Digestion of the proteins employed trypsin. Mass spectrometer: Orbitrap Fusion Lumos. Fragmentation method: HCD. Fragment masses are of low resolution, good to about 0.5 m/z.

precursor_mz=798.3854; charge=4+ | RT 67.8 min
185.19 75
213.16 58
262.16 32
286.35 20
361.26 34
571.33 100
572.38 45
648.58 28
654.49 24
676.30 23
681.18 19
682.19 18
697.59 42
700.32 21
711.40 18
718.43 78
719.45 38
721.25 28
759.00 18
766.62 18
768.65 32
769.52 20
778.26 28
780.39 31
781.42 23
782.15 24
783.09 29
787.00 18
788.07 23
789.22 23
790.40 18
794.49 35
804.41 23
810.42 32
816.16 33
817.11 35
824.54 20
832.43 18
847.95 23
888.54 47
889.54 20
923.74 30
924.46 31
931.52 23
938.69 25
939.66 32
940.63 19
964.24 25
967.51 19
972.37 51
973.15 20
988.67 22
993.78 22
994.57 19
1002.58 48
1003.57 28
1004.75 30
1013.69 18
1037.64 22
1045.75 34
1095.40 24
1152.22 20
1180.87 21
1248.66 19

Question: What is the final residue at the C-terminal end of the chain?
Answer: Lysine, symbol K.

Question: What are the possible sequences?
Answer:
1) VLVDHFGYTTDGKHEQDM[Oxidation]VNGIM[Oxidation]PIVDK (high)

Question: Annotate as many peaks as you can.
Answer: a2 185.19, b2 213.16, y2 262.16, y5^2 286.35, y3 361.26, y5 571.33, y5 isotope 572.38, y17^3 or b17^3 648.58, b18^3 697.59, y6-H2O 700.32, b6 711.40, y6 718.43, y6 isotope 719.45, b20^3 768.65, y8 888.54, y8 isotope 889.54, b8 931.52, y17^2 or b17^2 972.37, y26^3 993.78, y9 1002.58, y9 isotope 1003.57, b18^2 1045.75, b19^2 1095.40, b20^2 1152.22, b21^2 1180.87, y11 or b11 1248.66

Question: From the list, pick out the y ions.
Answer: y2, y3, y5, y6, y8, y9 and y26.

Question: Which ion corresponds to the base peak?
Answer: The ion y5 accounts for m/z 571.33: the last 5 residues (PIVDK), charge 1+.

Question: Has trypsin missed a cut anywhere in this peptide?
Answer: Number missed: 1, directly after K13.